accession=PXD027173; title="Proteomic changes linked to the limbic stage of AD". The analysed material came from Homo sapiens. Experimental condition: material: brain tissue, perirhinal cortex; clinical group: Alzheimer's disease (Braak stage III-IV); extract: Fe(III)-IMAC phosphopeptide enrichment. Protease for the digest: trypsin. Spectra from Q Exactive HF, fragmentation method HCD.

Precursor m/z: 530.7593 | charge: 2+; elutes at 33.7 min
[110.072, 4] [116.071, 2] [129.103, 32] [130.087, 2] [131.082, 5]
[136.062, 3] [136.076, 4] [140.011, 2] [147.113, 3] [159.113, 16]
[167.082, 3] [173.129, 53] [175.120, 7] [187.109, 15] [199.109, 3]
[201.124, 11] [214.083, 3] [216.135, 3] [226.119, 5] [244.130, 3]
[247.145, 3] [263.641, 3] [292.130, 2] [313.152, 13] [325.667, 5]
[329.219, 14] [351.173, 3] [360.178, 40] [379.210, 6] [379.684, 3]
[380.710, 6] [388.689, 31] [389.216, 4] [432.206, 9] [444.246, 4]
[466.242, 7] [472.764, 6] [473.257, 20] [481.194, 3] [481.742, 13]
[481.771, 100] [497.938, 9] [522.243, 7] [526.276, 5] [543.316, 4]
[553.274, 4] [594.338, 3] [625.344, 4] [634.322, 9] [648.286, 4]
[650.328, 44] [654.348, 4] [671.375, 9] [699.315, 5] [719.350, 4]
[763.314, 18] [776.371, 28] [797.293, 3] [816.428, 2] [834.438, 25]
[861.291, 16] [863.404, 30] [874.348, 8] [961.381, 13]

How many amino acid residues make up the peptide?
Peptide length = 8 residues.

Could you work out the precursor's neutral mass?
1059.504 Da, where the mass equals 2 times (m/z − 1.00728).

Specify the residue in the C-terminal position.
Residue: lysine (K).

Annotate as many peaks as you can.
481.771 precursor-H3PO4 2+, 129.103 y1-H2O, 834.438 y7-H3PO4, 329.219 y3-H3PO4, 671.375 y6-H3PO4, 634.322 b5, 522.243 precursor-NH3 2+, 136.076 Imm-Y, 444.246 y4-H3PO4, 543.316 y5-H3PO4, 216.135 y2-H3PO4, 147.113 y1, 130.087 y1-NH3, 816.428 b7-H3PO4

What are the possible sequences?
KYQVDLS(+79.97)K, probability 0.99

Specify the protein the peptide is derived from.
Sodium/potassium-transporting ATPase subunit alpha-2 (ATP1A2, P50993), residues 52 to 59.

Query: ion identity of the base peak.
Ion precursor-H3PO4 2+ is the peak at m/z 481.771: the whole peptide after loss of phosphoric acid.